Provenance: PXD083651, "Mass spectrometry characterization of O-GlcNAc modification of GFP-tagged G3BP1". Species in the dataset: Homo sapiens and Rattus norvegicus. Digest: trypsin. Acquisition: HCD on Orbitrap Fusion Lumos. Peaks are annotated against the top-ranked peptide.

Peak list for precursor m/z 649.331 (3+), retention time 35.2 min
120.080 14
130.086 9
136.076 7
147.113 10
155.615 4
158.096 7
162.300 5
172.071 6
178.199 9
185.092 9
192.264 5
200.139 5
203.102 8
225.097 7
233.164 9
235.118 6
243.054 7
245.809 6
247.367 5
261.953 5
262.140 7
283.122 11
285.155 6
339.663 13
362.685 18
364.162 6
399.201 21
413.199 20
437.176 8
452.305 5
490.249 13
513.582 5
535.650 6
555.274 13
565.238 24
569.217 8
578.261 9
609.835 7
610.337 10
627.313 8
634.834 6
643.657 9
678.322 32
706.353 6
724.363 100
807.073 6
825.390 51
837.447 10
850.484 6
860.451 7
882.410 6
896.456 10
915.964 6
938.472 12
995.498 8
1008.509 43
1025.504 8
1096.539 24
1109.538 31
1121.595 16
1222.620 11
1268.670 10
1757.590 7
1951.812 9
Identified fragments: [(147.113, "y1 +K"), (262.140, "y2 +D"), (490.249, "y4 +EV"), (627.313, "y5 +H"), (724.363, "y6 +P"), (362.685, "y6++"), (837.447, "y7 +L"), (1008.509, "y9 +GN"), (1121.595, "y10 +I"), (1268.670, "y11 +F"), (634.834, "y11++"), (437.176, "b4"), (565.238, "b5 +Q"), (283.122, "b5++"), (678.322, "b6 +L"), (339.663, "b6++"), (825.390, "b7 +F"), (413.199, "b7++"), (938.472, "b8 +I"), (995.498, "b9 +G"), (1109.538, "b10 +N"), (555.274, "b10++"), (1222.620, "b11 +L"), (130.086, "y1-NH3"), (706.353, "y6-H2O"), (915.964, "y16-H2O++"), (185.092, "a2"), (643.657, "prec-NH3+++"), (172.071, "internal-GN"), (225.097, "internal-SH"), (235.118, "internal-PH"), (285.155, "internal-IGN"), (364.162, "internal-PHE"), (578.261, "internal-PHEVD"), (120.080, "immonium F")]
ID: PDSHQLFIGNLPHEVDK
Confidence: 99%
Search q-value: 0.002; Order not shown by the fragments: P1-H4, E14-V15